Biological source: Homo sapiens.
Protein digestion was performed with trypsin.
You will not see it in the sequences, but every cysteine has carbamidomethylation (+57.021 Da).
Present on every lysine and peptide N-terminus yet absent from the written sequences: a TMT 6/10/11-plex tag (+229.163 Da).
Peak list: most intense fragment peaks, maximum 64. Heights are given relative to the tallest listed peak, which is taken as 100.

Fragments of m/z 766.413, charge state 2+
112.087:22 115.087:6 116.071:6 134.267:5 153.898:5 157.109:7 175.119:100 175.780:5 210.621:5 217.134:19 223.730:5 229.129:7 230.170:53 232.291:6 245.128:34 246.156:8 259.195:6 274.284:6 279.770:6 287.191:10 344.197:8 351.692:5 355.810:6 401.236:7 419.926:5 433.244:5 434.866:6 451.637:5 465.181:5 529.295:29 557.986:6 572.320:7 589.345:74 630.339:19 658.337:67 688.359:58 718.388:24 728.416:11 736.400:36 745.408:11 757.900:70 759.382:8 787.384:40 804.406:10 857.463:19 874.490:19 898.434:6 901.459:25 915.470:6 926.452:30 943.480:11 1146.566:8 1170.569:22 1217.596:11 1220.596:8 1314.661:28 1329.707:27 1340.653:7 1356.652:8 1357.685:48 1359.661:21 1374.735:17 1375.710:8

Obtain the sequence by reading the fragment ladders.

Taking the precursor at m/z 766.413 with its charge of 2+, we get a neutral mass of 1530.811 Da.

In the y series, reading runs from the C-terminus and begins at water plus a proton (19.018):
y1 175.119: +156.101 = R
y2 246.156: +71.037 = A
y(n) 589.345: +343.189 = a gap, left open
y(n) 874.490: +285.145 = possibly E + R, or V + W
Spacing between the final y ion and MH+: 657.33 = a gap, left open

Take a proton (1.007) as the start and read the b series from the N-terminus:
b1 287.191: +286.184 = G with the terminal +229.16
b(n) 401.236: +114.045 = tentatively N, or G + G
b(n) 529.295: +128.059 = Q
b(n) 658.337: +129.042 = E
b(n) 787.384: +129.047 = E
b(n) 943.480: +156.096 = R

Combined: G[114.045]QEER[343.189]AR. These steps give only the mass of each gap.

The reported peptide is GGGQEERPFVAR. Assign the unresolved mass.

114.045 = GG (calculated 114.043)
343.189 = PFV (calculated 343.190)
Whole peptide: calculated 1530.811 Da, measured 1530.811.

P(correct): 0.99
Fragment matches: 112.087 [Imm-R-NH3], 157.109 [y1-H2O], 175.119 [y1], 217.134 [int PF-CO], 229.129 [y2-NH3], 230.170 [tag ion], 245.128 [int PF], 246.156 [y2], 259.195 [a1], 287.191 [b1], 344.197 [int PFV], 401.236 [b3], 529.295 [b4], 572.320 [y5-NH3], 589.345 [y5], 630.339 [a5], 658.337 [b5], 728.416 [y6-NH3], 757.900 [precursor-NH3++], 759.382 [a6], 787.384 [b6], 857.463 [y7-NH3], 874.490 [y7], 926.452 [b7-NH3], 943.480 [b7], 1170.569 [b9-NH3]